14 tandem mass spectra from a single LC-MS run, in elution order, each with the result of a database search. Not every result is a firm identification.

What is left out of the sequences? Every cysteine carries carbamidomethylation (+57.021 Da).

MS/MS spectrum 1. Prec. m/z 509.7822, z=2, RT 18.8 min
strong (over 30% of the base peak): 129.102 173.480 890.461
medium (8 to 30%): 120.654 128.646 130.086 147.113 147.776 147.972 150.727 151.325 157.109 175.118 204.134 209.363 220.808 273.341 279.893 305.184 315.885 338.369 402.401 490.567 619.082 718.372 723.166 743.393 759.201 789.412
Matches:
1. KTAEAGGVTGK	95%
Elemental formula: C42H75N13O16
Mass error: +4.3 ppm
Fragment annotation:
| m/z | ion |
|---|---|
| 129.10 | y1-H2O |
| 130.09 | y1-NH3 |
| 147.11 | y1 |
| 204.13 | y2 |
| 305.18 | y3 |
| 718.37 | y8 |
| 789.41 | y9 |
| 890.46 | y10 |

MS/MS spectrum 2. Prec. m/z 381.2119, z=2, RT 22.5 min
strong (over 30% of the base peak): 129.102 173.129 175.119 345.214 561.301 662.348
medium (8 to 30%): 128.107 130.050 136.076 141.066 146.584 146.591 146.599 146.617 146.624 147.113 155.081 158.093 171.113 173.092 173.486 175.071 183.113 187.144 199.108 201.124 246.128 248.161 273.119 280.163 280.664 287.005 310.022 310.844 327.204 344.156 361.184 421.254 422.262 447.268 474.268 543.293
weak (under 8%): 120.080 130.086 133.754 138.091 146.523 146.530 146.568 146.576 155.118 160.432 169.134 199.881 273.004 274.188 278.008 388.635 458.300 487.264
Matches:
1. VTSIADR	85%
Elemental formula: C31H56N10O12
Mass error: +1.7 ppm
Fragment annotation:
| m/z | ion |
|---|---|
| 158.09 | y1-NH3 |
| 173.13 | a2 |
| 175.12 | y1 |
| 183.11 | b2-H2O |
| 201.12 | b2 |
| 273.12 | y2-NH3 |
| 344.16 | y3-NH3 |
| 361.18 | y3 |
| 474.27 | y4 |
| 543.29 | y5-H2O |
| 561.30 | y5 |
| 662.35 | y6 |

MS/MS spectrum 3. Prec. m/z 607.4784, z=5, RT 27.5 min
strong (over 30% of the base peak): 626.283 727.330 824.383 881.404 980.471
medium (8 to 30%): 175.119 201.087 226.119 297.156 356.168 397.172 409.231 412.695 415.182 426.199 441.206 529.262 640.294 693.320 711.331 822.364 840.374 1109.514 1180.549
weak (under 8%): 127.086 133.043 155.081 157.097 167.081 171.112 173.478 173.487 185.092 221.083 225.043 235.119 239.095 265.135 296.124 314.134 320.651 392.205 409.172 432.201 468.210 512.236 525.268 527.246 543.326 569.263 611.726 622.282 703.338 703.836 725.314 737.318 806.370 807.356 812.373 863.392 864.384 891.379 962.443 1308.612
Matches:
1. DRGSNPSLESTSSELSTSTSEGSLSAM[+15.9949]SGR	50%
Fragment annotation:
| m/z | ion |
|---|---|
| 175.12 | y1 |
| 412.70 | y8++ |
| 432.20 | y9-H2O++ |
| 441.21 | y9++ |
| 737.32 | y15++ |
| 806.37 | y8-H2O |
| 807.36 | y8-NH3 |
| 824.38 | y8 |
| 863.39 | y9-H2O |
| 864.38 | y9-NH3 |
| 881.40 | y9 |

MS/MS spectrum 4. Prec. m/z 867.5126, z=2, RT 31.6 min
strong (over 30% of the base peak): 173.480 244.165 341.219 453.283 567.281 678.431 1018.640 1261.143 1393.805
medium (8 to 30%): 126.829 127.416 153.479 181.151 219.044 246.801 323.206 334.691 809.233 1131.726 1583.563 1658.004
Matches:
1. ALTESTLPKPVQKPPK	90%
Elemental formula: C79H136N20O23
Mass error: +1.1 ppm
Fragment annotation:
| m/z | ion |
|---|---|
| 244.17 | y2 |
| 323.21 | y3-H2O |
| 341.22 | y3 |
| 453.28 | KPVQ internal |
| 678.43 | PKPVQK internal |
| 1018.64 | y9 |
| 1131.73 | y10 |
| 1393.81 | b13 |

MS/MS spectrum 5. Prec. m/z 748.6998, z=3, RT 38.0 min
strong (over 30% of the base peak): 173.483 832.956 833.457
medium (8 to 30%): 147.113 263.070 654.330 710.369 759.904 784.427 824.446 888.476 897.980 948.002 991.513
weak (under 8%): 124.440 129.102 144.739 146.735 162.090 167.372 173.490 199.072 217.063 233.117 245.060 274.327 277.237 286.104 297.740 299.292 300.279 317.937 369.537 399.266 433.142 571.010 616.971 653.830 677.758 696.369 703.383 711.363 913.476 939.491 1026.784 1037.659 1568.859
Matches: unidentified

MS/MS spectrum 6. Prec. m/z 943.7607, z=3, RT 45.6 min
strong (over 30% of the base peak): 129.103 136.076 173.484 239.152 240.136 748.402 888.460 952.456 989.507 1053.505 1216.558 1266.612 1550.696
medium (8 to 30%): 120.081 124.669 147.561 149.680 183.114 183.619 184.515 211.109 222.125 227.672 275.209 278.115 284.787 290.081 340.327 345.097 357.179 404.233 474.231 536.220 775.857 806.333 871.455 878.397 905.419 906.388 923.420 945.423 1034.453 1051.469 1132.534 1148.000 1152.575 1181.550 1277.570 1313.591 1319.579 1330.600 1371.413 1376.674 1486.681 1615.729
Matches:
1. QKFMCEVQVEGYNYTGM[+15.9949]GNSTNKK	90%
Elemental formula: C119H185N33O41S3
Mass error: +1.2 ppm
Fragment annotation:
| m/z | ion |
|---|---|
| 120.08 | imm(F) |
| 129.10 | y1-H2O |
| 136.08 | imm(Y) |
| 239.15 | b2-H2O |
| 240.14 | b2-NH3 |
| 275.21 | y2 |
| 278.12 | YN internal |
| 290.08 | CE internal |
| 357.18 | EVQ internal |
| 404.23 | b3 |
| 748.40 | y7 |
| 775.86 | y14++ |
| 806.33 | b6-H2O |
| 878.40 | y8-NH3 |
| 888.46 | y9-CH4SO |
| 905.42 | b7-H2O |
| 906.39 | b7-NH3 |
| 923.42 | b7 |
| 945.42 | y17-NH3++ |
| 952.46 | y9 |
| 989.51 | y10-CH4SO |
| 1034.45 | b8-NH3 |
| 1051.47 | b8 |
| 1053.51 | y10 |
| 1132.53 | b9-H2O |
| 1148.00 | y20++ |
| 1152.58 | y11-CH4SO |
| 1216.56 | y11 |
| 1266.61 | y12-CH4SO |
| 1313.59 | y12-NH3 |
| 1319.58 | b11-NH3 |
| 1330.60 | y12 |
| 1550.70 | y14 |

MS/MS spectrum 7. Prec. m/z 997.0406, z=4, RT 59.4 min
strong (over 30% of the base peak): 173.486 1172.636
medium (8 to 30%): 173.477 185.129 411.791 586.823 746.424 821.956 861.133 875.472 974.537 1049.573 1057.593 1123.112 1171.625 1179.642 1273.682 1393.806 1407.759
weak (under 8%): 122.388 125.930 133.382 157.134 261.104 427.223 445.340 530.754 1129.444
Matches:
1. ALTESTLPKPVQKPPKSNVNNNPGSITPTVELNGLAMK	60%
Fragment annotation:
| m/z | ion |
|---|---|
| 157.13 | a2 |
| 185.13 | b2 |
| 586.82 | y11++ |
| 746.42 | y7 |
| 875.47 | y8 |
| 974.54 | y9 |
| 1172.64 | y11 |
| 1179.64 | b22++ |
| 1273.68 | y12 |
| 1393.81 | b13 |

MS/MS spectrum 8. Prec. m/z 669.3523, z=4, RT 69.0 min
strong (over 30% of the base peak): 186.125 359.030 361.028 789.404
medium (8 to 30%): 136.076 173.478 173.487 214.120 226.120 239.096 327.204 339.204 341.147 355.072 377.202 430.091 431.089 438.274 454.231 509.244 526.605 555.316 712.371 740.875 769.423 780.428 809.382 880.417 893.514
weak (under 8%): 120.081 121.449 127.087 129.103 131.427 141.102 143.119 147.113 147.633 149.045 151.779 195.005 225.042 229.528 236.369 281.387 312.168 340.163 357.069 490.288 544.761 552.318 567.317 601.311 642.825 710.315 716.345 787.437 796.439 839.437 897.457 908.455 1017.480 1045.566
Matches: unassigned

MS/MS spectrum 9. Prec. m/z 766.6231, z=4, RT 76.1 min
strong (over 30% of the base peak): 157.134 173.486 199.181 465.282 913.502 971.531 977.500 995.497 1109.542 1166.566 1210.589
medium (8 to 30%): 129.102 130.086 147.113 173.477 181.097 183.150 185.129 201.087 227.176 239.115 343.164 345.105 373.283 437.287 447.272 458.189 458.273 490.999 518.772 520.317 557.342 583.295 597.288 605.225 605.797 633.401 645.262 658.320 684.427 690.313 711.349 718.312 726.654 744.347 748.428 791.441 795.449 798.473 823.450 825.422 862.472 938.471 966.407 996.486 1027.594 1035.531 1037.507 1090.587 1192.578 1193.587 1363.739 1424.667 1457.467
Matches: none found

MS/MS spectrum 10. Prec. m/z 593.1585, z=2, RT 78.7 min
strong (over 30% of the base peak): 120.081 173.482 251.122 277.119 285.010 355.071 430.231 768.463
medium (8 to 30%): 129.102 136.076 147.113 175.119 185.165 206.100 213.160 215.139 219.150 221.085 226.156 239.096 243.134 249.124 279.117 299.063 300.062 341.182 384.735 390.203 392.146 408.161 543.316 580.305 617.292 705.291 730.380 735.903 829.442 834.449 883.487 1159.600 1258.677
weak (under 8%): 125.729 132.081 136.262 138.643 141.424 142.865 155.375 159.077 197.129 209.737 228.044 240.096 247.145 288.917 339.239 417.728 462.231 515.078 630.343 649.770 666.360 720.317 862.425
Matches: unidentified

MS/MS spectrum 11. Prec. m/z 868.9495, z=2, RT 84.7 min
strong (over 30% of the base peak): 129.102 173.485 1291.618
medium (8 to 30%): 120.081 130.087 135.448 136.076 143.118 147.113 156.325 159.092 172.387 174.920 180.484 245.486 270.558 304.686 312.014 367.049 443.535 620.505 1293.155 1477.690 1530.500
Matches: unknown

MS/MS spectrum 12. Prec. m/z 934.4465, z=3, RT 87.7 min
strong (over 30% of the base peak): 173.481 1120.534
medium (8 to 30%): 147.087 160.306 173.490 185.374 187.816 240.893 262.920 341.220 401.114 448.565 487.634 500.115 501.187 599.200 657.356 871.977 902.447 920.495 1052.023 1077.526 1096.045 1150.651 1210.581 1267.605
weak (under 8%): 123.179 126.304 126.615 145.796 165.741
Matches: unassigned

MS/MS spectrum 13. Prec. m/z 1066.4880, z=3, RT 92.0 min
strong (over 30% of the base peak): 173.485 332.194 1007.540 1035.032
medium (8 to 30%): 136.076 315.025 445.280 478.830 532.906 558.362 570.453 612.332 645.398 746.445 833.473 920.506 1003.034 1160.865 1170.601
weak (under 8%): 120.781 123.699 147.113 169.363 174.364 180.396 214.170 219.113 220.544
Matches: not identified

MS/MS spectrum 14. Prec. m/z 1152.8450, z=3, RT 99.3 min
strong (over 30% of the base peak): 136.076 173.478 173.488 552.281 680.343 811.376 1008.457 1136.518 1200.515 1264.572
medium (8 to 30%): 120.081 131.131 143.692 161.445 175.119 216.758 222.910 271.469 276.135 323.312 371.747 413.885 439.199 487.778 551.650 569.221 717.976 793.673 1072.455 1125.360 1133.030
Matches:
1. TEESSAVQYFQFYGYLSQQQNM[+15.9949]MQDYVR	60%
Fragment annotation:
| m/z | ion |
|---|---|
| 120.08 | imm(F) |
| 136.08 | imm(Y) |
| 175.12 | y1 |
| 439.20 | QYF internal |
| 552.28 | y4 |
| 680.34 | y5 |
| 811.38 | y6 |
| 1008.46 | y8-CH4SO |
| 1072.46 | y8 |
| 1136.52 | y9-CH4SO |
| 1200.52 | y9 |
| 1264.57 | y10-CH4SO |

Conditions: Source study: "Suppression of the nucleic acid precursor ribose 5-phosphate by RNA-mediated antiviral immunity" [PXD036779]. The sample derives from Homo sapiens. The study asks how the antiviral kinase PKR changes host glucose metabolism, and proposes that it phosphorylates and inhibits ribose 5-phosphate isomerase A (RPIA). In this proteomics part, split-Venus-tagged RPIA was co-expressed in PKR-suppressed HEK293 cells with either wild-type PKR or kinase-dead PKR (K296R). Complexes were captured by GFP-Trap to map phosphorylated residues. Peptides were produced with trypsin as the protease. The mass spectrometer was Orbitrap Fusion.